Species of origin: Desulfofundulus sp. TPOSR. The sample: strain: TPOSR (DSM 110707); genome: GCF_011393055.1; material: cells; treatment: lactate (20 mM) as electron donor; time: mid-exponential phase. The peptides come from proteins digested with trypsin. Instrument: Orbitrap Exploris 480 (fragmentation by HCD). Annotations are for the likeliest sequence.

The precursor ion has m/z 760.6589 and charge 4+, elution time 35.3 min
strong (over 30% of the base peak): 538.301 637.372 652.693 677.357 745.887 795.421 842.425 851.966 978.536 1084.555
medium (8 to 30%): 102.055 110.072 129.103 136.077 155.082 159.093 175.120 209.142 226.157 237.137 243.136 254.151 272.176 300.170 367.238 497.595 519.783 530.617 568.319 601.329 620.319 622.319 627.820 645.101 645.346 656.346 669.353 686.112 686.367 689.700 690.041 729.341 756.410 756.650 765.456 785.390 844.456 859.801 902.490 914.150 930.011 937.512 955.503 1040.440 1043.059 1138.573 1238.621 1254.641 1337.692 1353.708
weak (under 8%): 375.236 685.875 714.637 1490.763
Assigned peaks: none
Top candidate: not identified
Measured neutral mass: 3038.606 Da